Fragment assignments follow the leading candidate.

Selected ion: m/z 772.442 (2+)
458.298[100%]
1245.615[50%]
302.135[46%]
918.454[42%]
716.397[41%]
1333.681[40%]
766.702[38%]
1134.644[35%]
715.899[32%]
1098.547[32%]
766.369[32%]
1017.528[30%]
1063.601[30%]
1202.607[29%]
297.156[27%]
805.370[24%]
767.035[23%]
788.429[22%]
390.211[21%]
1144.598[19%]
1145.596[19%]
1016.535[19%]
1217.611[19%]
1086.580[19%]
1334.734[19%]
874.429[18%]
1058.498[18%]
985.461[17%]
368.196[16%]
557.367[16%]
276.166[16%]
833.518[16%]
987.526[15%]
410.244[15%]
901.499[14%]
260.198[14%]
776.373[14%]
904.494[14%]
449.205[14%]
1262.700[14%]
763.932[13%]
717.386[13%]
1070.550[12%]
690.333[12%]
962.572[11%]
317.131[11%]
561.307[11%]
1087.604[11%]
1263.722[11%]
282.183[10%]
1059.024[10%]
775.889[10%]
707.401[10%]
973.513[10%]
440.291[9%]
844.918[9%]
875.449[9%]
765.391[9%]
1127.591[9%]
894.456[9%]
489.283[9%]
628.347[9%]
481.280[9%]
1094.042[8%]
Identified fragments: y2 +LK = 260.198; y4 +PT = 458.298; y5 +V = 557.367; y7 +YI = 833.518; y8 +E = 962.572; y9 +T = 1063.601; y10 +A = 1134.644; y11 +Q = 1262.700; y13^2 +PA = 715.899; b3 +LPA = 282.183; b4 +Q = 410.244; b5 +A = 481.280; b8 +TEY = 874.429; b9 +I = 987.526; b10 +V = 1086.580; y4-18 = 440.291; p-17^2 = 763.932; internal-PAQ = 297.156; internal-ATE = 302.135; internal-PAQA = 368.196; y13^2 M+1 = 716.397
Top hit: LPAQATEYIVPTLK (confidence 0.99)
Modified residues: none
Molecular formula: C72H118N16O21
Monoisotopic mass: 1542.8657 Da
Cleavages seen: 10 of 13
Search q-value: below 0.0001

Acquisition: The sample under study is from Myxococcus xanthus DK 1622. Sample details: strain: DK1622 background; material: cells. Digestion: trypsin. Fragmentation by HCD; spectra measured on Orbitrap Exploris 480.